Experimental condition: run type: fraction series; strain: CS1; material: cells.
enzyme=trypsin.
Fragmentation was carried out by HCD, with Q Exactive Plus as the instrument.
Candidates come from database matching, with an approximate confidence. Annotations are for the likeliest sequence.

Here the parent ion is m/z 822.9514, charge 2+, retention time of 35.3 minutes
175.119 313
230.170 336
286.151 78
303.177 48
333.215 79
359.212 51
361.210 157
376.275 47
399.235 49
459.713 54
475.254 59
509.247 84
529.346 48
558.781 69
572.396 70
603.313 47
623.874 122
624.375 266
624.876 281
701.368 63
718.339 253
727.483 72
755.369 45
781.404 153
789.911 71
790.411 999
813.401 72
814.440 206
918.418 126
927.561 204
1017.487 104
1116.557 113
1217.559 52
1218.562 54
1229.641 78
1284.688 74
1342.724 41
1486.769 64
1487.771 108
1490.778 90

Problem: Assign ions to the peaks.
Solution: 175.119 = y1 | 230.170 = tag ion | 286.151 = y2-NH3 | 303.177 = y2 | 333.215 = a1 | 361.210 = b1 | 399.235 = y3-NH3 | 475.254 = b2 | 529.346 = y4 | 603.313 = b3 | 718.339 = b4 | 727.483 = y6 | 814.440 = p-NH3++ | 918.418 = b6 | 927.561 = y8 | 1017.487 = b7 | 1116.557 = b8 | 1229.641 = b9 | 1284.688 = y11 | 1342.724 = b10

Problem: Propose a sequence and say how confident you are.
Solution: [TMT6plex]-MNQDAEVVLIQR
Confidence: 99%

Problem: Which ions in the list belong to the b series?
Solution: b1, b2, b3, b4, b6, b7, b8, b9 and b10.